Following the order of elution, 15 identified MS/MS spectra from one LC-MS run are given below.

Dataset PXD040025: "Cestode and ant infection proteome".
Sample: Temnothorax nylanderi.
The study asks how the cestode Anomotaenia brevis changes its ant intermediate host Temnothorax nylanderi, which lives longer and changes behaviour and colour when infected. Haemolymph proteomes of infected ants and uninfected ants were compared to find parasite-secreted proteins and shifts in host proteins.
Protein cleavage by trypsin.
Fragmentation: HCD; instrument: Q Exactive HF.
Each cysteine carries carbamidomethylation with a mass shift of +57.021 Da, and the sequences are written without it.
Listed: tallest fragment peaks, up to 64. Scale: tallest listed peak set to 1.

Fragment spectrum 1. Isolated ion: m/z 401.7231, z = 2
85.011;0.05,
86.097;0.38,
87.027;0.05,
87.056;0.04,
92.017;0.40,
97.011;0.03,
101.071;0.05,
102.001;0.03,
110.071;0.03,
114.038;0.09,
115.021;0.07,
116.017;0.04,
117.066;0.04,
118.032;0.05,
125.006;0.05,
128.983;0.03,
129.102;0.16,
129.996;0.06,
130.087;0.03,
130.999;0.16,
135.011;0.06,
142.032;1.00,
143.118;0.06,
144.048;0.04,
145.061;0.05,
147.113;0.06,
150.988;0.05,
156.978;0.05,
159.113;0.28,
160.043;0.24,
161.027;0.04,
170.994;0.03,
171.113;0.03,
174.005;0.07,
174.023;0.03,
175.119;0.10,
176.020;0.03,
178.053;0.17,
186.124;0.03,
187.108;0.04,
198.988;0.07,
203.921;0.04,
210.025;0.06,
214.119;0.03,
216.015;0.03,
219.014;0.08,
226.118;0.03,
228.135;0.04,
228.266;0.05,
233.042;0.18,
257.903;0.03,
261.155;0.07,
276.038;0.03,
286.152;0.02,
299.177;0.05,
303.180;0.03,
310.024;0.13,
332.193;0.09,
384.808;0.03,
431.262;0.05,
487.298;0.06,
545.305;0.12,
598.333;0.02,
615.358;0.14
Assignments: y1 at 147.113, y2 at 261.155, y3 at 332.193, y4 at 431.262, y5 at 545.305, b2 at 145.061, y1-H2O at 129.102, y1-NH3 at 130.087, a2 at 117.066, Imm-L/I at 86.097, Imm-N at 87.056
Call: SGLNVANK
Confidence in the match: fairly high

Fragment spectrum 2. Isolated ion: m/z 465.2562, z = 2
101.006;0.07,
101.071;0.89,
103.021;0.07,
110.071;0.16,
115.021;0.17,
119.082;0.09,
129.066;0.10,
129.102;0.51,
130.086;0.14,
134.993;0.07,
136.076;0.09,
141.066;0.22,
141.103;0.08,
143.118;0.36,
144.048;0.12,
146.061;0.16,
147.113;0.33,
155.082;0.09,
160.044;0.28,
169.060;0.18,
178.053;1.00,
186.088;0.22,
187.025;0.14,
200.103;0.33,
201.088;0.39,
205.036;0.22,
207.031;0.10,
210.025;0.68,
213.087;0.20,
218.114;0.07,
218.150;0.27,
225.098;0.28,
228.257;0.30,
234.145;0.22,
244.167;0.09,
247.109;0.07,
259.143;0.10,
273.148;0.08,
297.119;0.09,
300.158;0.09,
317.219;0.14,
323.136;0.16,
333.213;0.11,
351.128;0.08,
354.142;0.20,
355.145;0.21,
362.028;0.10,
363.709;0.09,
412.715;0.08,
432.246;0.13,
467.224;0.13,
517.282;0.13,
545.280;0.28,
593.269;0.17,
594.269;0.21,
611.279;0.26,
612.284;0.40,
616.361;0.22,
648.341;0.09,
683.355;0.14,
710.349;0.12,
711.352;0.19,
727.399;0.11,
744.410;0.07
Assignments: y1 at 147.113, y2 at 218.150, y3 at 317.219, y4 at 432.246, y6 at 616.361, b2 at 186.088, y1-H2O at 129.102, y1-NH3 at 130.086, y7-NH3 at 727.399, y7-H2O^2 at 363.709, b2-NH3 at 169.060, b3-NH3 at 297.119, Imm-Q at 101.071
Call: ANQALDVAK
Confidence in the match: high

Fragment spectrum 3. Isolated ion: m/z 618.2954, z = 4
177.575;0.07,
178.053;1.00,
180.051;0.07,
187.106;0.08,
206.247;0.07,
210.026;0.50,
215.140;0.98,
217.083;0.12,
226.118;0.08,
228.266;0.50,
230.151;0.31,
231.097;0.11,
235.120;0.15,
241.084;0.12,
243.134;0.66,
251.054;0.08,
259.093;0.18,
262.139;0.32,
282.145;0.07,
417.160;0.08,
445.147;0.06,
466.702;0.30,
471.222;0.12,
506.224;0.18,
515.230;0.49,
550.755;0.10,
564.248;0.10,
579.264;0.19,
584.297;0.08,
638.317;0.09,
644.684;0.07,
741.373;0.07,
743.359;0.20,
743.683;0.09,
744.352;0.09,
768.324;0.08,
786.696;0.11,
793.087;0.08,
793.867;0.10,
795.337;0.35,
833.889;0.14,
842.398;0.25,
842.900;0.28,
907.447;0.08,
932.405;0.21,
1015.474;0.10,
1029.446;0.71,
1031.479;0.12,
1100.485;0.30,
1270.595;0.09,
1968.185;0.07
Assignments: y2 at 262.139, y5 at 579.264, y7 at 795.337, y8 at 932.405, y8^2 at 466.702, y9 at 1029.446, y9^2 at 515.230, y10 at 1100.485, y10^2 at 550.755, y12 at 1270.595, y14^2 at 743.359, y15^2 at 793.867, y16^2 at 842.398, y18^3 at 638.317, b2 at 243.134, y9-H2O^2 at 506.224, y16-NH3^2 at 833.889, b20-H2O^2 at 1031.479, a2 at 215.140, int DT at 217.083, int TK at 230.151, int TE at 231.097, int PH at 235.120, int EE-H2O at 241.084, int EE at 259.093, int EADT at 417.160, int PTTNG at 471.222, y16^2 M+1 at 842.900
Call: IEEADTKPTTNGIAPHTDSTEDK
Confidence in the match: high

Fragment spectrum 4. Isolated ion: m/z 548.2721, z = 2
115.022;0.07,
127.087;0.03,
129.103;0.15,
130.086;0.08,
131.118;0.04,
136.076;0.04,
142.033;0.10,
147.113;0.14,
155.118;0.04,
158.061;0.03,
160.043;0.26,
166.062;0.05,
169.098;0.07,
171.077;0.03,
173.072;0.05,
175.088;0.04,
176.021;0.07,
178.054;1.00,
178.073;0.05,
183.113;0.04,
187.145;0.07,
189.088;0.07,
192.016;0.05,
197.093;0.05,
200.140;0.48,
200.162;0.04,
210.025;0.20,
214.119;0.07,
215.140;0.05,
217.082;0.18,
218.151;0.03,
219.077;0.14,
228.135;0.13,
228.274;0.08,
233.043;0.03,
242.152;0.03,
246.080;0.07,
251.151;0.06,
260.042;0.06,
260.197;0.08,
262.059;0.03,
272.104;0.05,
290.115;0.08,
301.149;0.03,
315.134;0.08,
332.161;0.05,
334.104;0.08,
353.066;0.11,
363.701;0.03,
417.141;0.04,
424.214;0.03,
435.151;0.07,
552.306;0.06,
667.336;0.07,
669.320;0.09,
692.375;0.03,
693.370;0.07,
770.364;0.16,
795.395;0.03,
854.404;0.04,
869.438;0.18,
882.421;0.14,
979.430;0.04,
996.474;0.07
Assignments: y1 at 147.113, y2 at 260.197, y4 at 552.306, y5 at 667.336, y6 at 795.395, y7 at 882.421, y8 at 996.474, b2 at 214.119, b3 at 301.149, y1-H2O at 129.103, y1-NH3 at 130.086, y8-NH3 at 979.430, b2-NH3 at 197.093, Imm-Y at 136.076
Call: VNSQDYELK
Confidence in the match: fairly high

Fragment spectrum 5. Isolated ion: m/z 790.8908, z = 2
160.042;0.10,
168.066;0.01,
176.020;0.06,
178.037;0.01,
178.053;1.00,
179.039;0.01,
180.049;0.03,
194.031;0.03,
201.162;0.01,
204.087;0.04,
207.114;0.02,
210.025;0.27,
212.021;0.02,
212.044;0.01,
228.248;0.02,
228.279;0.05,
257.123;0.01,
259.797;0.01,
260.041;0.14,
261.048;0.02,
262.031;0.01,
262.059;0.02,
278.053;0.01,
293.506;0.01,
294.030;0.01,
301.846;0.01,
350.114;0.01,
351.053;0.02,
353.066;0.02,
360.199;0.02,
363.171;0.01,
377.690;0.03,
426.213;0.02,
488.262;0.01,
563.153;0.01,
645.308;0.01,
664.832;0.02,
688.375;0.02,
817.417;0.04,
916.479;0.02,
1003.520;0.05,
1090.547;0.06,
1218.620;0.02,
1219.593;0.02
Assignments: y4 at 360.199, y5 at 488.262, y7 at 688.375, y8 at 817.417, y9 at 916.479, y10 at 1003.520, y11 at 1090.547, y12 at 1218.620, b3 at 363.171, y13-H2O^2 at 664.832, a2 at 207.114
Call: YAQQSSVESIQAGGR
Confidence in the match: fairly high

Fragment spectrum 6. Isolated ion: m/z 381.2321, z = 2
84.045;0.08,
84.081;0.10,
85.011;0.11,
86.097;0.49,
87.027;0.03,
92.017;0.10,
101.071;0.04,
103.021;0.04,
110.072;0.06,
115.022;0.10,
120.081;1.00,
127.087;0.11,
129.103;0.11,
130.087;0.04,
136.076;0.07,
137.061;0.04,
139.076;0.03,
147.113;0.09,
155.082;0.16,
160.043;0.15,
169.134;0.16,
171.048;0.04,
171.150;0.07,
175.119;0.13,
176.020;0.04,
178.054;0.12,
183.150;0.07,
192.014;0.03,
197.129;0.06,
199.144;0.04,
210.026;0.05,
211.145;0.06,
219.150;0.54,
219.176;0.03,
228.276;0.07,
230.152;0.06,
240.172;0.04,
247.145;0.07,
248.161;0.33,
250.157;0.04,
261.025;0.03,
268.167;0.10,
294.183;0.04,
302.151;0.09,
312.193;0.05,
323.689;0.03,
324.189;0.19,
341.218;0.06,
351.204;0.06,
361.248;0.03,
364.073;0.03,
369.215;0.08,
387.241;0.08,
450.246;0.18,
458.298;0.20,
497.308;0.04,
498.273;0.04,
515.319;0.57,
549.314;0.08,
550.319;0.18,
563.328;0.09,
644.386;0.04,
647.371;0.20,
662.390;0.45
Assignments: y1 at 147.113, y2 at 248.161, y3 at 361.248, y4 at 458.298, y5 at 515.319, y6 at 662.390, b2 at 247.145, y1-H2O at 129.103, y1-NH3 at 130.087, y2-H2O at 230.152, y5-H2O at 497.308, a2 at 219.150, int GP-CO at 127.087, int GP at 155.082, int PL-CO at 183.150, int PL at 211.145, int GPL at 268.167, int PLT-H2O at 294.183, int FGP at 302.151, int PLT at 312.193, int GPLT at 369.215, Imm-K-NH3 at 84.081, Imm-L/I at 86.097, Imm-F at 120.081
Call: VFGPLTK
Confidence in the match: high

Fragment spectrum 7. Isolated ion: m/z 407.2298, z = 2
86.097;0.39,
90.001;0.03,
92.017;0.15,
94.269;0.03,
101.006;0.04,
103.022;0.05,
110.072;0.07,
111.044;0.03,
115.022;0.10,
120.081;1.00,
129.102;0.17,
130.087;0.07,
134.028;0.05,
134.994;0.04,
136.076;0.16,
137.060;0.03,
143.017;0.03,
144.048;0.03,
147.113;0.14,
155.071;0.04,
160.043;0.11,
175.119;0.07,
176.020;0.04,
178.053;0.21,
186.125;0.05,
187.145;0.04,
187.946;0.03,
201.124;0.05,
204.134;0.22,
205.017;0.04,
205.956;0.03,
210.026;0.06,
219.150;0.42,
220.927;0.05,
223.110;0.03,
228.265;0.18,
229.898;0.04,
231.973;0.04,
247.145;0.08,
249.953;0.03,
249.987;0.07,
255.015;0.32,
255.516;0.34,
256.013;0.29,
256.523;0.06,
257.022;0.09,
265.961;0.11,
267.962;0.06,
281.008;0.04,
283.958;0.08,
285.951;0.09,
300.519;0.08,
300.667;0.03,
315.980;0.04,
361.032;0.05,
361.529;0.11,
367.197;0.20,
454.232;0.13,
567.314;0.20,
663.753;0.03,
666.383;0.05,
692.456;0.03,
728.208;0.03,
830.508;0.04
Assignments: y1 at 147.113, y2 at 204.134, y3 at 367.197, y4 at 454.232, y5 at 567.314, y6 at 666.383, b2 at 247.145, y1-H2O at 129.102, y1-NH3 at 130.087, y2-H2O at 186.125, a2 at 219.150, int LS at 201.124, Imm-L/I at 86.097, Imm-F at 120.081, Imm-Y at 136.076
Call: FVLSYGK
Confidence in the match: high

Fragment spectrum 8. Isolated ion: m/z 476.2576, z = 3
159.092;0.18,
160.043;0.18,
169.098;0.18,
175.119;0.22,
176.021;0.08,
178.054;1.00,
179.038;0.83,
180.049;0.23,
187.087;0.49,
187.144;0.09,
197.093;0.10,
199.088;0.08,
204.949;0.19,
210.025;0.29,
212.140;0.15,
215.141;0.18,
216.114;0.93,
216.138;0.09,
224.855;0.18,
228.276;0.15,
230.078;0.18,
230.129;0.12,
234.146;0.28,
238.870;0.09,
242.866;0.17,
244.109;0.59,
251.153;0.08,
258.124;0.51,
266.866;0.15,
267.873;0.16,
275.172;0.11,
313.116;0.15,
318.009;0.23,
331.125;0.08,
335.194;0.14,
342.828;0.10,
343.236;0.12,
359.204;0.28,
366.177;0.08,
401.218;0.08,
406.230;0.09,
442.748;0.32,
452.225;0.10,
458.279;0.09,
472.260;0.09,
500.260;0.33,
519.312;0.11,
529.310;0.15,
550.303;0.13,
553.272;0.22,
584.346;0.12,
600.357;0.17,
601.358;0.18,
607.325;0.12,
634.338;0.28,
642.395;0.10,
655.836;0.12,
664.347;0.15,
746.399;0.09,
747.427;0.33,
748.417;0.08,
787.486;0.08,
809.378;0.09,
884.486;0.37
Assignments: y2 at 234.146, y3 at 335.194, y4 at 406.230, y5 at 519.312, y6 at 634.338, y7 at 747.427, y8 at 884.486, y8^2 at 442.748, y11^2 at 607.325, y12^2 at 664.347, y2-H2O at 216.138, y3-H2O^2 at 159.092, y5-H2O^2 at 251.153, y12-NH3^2 at 655.836, b2-NH3 at 197.093, int NDT-H2O at 313.116, int NDT at 331.125, int HLD at 366.177
Call: VNDTIHLDIATSK
Confidence in the match: high

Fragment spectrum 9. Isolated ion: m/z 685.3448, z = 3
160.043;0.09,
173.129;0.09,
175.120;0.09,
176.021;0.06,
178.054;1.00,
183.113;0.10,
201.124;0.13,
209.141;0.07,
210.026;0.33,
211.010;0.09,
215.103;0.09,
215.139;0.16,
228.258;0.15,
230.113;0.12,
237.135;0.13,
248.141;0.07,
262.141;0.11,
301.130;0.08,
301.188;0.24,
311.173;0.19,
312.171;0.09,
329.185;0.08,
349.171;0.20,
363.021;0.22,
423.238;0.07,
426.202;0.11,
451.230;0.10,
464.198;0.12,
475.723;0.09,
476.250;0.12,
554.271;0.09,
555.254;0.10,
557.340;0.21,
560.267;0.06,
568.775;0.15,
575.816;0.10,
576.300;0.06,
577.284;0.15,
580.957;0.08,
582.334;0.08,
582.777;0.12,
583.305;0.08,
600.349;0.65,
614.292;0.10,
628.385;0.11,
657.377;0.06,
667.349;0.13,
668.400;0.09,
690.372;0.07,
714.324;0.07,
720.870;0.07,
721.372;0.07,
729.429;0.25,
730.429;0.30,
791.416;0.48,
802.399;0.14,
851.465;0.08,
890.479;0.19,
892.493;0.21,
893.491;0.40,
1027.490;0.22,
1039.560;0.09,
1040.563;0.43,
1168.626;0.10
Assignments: y2 at 262.141, y3 at 349.171, y4 at 464.198, y5 at 577.284, y6 at 690.372, y7 at 791.416, y8 at 890.479, y13^2 at 720.870, y14^2 at 802.399, y15^3 at 580.957, b2 at 215.103, b4 at 451.230, b5 at 614.292, b9 at 1027.490, b10^2 at 582.777, a4 at 423.238, y13^2 M+1 at 721.372
Call: VDVHYIEGNHVTILDSDK
Confidence in the match: high
Looks chimeric with: VTQFYTAPTAIR/2 at m/z 684.37, with y1 at 175.120, b2 at 201.124, b4 at 476.250, y5 at 557.340, y7 at 729.429, y8 at 892.493, y9 at 1039.560

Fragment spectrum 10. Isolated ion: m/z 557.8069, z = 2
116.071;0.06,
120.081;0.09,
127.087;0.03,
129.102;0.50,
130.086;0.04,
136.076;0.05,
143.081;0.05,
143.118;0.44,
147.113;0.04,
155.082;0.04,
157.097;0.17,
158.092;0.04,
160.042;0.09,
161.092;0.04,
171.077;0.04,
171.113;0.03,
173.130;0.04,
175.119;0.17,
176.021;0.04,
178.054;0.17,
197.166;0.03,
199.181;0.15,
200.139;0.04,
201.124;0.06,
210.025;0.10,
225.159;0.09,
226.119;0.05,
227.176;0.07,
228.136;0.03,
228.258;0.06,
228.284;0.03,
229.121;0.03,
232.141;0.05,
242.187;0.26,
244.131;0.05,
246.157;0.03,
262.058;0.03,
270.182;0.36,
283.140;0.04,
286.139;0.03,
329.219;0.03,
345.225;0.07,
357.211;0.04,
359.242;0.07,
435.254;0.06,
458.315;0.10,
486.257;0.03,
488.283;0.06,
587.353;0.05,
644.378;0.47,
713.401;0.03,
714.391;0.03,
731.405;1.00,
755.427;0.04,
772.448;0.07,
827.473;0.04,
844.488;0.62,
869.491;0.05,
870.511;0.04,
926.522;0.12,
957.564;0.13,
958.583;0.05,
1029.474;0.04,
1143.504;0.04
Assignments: y1 at 175.119, y2 at 232.141, y3 at 345.225, y6 at 772.448, y7^2 at 435.254, y8 at 926.522, y1-NH3 at 158.092, y6-NH3 at 755.427, b2-H2O at 171.077, a2 at 161.092
Call: STGPQWLLGR
Confidence in the match: high
Looks chimeric with: GVILSGVELAR/2 at m/z 557.34, with b2 at 157.097, y2 at 246.157, b3 at 270.182, y3 at 359.242, y4 at 488.283, y5 at 587.353, y6 at 644.378, y7 at 731.405, y8 at 844.488

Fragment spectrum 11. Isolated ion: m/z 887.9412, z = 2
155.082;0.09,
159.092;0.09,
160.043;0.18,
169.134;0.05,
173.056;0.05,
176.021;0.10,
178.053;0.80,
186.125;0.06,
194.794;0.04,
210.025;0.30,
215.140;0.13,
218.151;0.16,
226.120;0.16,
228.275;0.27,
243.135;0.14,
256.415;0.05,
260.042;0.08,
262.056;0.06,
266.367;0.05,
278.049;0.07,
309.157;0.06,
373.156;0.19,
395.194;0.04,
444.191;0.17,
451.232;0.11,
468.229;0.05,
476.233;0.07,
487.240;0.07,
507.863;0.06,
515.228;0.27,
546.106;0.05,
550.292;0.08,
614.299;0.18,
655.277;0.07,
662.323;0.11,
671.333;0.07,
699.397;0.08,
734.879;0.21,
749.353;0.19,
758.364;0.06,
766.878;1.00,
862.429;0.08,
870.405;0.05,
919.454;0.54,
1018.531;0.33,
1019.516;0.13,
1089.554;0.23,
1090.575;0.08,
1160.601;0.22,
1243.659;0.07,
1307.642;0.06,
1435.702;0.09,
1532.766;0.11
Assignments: y2 at 218.151, y4 at 476.233, y5 at 662.323, y6 at 749.353, y7 at 862.429, y8 at 919.454, y9 at 1018.531, y10 at 1089.554, y11 at 1160.601, y12 at 1307.642, y14 at 1435.702, y15 at 1532.766, y15^2 at 766.878, b2 at 243.135, y8-H2O^2 at 451.232, y15-CH4SO^2 at 734.879, y15-NH3^2 at 758.364, a2 at 215.140, int PG at 155.082, int PGA at 226.120, int PGAM[Oxidation] at 373.156, int PGAM[Oxidation]A at 444.191, int PGAM[Oxidation]AA at 515.228, Imm-W at 159.092
Call: LEPGAM[Oxidation]AAVGLSWEEAK
Confidence in the match: high

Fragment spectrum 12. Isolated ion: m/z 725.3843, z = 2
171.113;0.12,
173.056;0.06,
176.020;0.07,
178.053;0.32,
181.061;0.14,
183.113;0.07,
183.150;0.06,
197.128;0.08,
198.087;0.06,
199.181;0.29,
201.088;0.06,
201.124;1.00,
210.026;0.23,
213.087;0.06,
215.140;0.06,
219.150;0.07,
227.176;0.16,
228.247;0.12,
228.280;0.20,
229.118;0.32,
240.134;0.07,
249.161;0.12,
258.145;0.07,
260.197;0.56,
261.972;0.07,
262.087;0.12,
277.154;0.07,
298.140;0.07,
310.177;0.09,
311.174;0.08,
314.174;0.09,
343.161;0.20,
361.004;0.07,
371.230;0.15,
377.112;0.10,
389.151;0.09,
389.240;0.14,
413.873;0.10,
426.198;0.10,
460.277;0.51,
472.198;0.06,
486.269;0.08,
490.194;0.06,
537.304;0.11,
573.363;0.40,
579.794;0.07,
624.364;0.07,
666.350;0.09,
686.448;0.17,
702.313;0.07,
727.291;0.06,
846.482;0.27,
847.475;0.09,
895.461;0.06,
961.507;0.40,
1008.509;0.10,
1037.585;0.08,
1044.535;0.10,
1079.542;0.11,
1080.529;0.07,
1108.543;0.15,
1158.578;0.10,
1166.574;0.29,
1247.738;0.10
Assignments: y2 at 310.177, y4 at 537.304, y5 at 666.350, y8 at 1008.509, y9 at 1079.542, y10 at 1166.574, b2 at 171.113, b4 at 371.230, b9-H2O at 895.461
Call: LGISANDIENIYK
Confidence in the match: fairly high
Looks chimeric with: DLNM[Oxidation]DCIIAEIK/2 at m/z 725.85, with b2 at 229.118, y2 at 260.197, b3 at 343.161, y3 at 389.240, y4 at 460.277, y5 at 573.363, y6 at 686.448, y7 at 846.482, y8 at 961.507, y9 at 1108.543

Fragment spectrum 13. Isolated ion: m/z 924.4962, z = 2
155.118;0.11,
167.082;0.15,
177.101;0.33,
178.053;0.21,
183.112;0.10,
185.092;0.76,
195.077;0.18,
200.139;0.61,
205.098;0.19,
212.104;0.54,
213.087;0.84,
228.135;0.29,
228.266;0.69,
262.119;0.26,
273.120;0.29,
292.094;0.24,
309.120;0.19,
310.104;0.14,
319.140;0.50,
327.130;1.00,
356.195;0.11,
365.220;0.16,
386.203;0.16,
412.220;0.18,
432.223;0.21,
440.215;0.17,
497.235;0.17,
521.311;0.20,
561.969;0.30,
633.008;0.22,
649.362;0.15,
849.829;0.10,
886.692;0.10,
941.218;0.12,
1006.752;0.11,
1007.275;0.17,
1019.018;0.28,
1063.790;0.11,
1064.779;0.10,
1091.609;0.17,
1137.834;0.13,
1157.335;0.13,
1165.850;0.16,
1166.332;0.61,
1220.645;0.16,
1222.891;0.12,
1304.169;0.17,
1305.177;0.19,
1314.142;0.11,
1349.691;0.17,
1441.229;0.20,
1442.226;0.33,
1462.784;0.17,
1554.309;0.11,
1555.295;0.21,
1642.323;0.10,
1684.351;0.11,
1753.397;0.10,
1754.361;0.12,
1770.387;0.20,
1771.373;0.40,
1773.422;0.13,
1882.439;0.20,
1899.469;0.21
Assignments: y3 at 365.220, y5 at 521.311, y6 at 649.362, y10 at 1091.609, y11 at 1220.645, y12 at 1349.691, y13 at 1462.784, b5 at 386.203, b2-H2O at 183.112
Call: ISGGALEESELIQGVAFK
Confidence in the match: fairly high

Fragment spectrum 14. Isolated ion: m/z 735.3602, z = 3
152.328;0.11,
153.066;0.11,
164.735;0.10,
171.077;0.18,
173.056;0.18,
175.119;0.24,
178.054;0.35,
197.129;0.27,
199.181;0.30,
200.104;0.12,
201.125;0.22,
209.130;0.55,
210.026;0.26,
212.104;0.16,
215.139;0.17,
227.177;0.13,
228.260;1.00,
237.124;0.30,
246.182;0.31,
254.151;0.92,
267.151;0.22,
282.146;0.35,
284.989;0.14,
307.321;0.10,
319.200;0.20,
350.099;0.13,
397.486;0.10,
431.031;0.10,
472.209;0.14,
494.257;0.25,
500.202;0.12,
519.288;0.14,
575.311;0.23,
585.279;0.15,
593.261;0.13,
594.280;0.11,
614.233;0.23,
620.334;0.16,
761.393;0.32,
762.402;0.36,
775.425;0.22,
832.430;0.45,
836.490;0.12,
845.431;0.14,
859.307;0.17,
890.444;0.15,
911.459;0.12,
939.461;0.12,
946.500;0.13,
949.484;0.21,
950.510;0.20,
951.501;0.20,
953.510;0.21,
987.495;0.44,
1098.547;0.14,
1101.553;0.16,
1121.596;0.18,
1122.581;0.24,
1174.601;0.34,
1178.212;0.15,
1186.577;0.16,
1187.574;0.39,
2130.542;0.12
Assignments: y3 at 319.200, y7 at 775.425, y8 at 890.444, y9 at 987.495, y9^2 at 494.257, y10 at 1101.553, b2 at 227.177, b7 at 845.431, y2-NH3 at 201.125, a2 at 199.181
Call: LLENIDFEENPDDDLLTAK
Confidence in the match: fairly high

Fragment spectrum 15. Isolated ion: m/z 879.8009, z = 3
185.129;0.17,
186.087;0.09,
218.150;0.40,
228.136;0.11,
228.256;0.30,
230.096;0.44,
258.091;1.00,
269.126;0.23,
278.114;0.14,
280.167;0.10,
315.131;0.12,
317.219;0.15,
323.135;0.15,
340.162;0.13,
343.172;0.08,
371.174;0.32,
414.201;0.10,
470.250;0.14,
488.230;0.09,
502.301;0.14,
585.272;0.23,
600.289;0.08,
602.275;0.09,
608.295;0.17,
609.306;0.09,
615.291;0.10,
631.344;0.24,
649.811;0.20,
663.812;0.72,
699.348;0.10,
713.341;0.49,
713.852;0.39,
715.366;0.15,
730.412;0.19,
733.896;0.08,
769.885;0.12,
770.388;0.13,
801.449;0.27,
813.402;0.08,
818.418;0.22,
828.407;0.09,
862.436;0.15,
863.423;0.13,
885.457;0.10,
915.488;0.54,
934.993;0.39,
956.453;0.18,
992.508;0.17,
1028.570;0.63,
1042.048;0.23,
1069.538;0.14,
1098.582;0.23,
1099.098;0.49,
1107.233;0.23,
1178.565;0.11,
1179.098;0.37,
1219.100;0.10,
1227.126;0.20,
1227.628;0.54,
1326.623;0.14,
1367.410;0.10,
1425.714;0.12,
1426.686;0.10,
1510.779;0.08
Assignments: y2 at 218.150, y3 at 317.219, y5 at 502.301, y6 at 631.344, y7 at 730.412, y8 at 801.449, y9 at 915.488, y10 at 1028.570, y22^2 at 1227.126, b2 at 185.129, b13 at 1510.779, int ENA at 315.131, int LPC at 371.174, int NAVE at 414.201, y22^2 M+1 at 1227.628
Call: ALPCVVDVRDEKQVINAVENAVAK
Confidence in the match: fairly high